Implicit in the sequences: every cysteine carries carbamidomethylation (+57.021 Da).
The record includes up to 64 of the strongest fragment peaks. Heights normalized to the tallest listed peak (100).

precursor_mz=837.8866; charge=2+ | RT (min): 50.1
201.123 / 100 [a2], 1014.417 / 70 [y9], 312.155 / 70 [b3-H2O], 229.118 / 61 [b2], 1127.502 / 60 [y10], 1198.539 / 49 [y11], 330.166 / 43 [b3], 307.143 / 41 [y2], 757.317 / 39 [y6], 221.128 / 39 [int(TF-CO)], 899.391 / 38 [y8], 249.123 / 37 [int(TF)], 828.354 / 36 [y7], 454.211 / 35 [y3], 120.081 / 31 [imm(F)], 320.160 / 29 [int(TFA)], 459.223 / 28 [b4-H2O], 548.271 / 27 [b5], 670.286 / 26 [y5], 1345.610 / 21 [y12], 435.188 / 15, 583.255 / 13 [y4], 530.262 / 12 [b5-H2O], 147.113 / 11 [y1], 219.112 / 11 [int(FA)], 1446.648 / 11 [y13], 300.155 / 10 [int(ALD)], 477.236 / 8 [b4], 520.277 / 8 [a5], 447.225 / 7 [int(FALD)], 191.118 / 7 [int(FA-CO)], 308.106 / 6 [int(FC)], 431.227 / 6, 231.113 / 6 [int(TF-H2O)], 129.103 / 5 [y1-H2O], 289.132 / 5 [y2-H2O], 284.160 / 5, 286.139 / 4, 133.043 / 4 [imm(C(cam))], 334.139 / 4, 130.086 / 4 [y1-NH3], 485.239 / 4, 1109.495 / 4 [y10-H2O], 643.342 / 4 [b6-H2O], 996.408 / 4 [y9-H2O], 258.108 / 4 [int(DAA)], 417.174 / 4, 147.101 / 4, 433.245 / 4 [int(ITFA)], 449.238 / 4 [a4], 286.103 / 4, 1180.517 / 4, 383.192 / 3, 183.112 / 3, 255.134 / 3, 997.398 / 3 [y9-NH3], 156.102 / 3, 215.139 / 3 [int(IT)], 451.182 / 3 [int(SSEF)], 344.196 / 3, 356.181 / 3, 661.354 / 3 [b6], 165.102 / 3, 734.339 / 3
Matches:
- DITFALDAASSEFCK | firm, 99%
Molecular formula: C73H111N17O26S | Precursor error: -1.2 ppm | Intensity explained: 93% | Bond coverage: 13 of 14 | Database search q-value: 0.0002 | Neutral mass: 1673.759 Da | Stretches of unproven order: D1-I2

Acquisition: Protein cleavage by trypsin. Setup: Q Exactive HF, HCD.